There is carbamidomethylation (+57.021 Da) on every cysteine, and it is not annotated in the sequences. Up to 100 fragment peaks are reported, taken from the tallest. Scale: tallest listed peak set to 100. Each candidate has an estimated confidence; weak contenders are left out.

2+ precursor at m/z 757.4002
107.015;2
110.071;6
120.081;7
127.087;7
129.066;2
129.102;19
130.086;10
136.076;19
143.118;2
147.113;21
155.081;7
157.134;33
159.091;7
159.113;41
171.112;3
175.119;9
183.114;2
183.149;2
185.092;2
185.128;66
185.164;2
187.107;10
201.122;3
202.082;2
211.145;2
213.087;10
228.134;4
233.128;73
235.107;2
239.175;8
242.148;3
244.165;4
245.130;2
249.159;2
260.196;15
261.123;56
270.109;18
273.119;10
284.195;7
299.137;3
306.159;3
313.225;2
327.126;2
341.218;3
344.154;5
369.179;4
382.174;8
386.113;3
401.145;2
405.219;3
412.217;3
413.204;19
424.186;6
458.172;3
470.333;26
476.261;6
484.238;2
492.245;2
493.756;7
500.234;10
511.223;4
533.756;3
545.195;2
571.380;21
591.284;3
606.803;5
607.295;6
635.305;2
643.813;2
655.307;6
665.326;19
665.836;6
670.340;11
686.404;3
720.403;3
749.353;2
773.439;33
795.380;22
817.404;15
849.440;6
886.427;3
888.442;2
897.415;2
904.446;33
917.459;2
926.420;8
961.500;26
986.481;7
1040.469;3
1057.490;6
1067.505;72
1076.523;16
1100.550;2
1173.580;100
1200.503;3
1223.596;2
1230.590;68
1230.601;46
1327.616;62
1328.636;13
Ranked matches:
1) LAVGPDGMSDTPILK (prob. 0.99)
Modified residues: none; Molecular formula: C66H112N16O22S; Precursor mass error: +0.0 ppm; Matched intensity: 38%; Backbone bonds with an ion: 11 of 14; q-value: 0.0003; Source protein: acyl-CoA oxidase (NEMVEDRAFT_v1g60573, A7SKL5); Protein positions: 260-274
Ion assignments: 1173.580 (y11+), 185.128 (b2+), 1230.601 (y12+), 157.134 (a2+), 773.439 (y7+), 470.333 (y4+), 961.500 (y9+), 571.380 (y5+), 147.113 (y1+), 129.102 (y1-H2O+), 270.109 (internal-GPD), 1076.523 (y10+), 260.196 (y2+), 130.086 (y1-NH3+), 284.195 (b3+), 607.295 (y12-NH3++), 606.803 (y12-H2O++), 369.179 (internal-VGPD), 228.134 (internal-AVG), 686.404 (y6+), 341.218 (b4+), 327.126 (internal-GPDG), 401.145 (internal-PDGM), 313.225 (a4+)

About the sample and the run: Taxonomy: Nematostella vectensis. The proteins were cleaved with trypsin. Data acquired on Q Exactive. These are deconvoluted peaks, so an ion of higher charge, the precursor included, can appear at its 1+ m/z.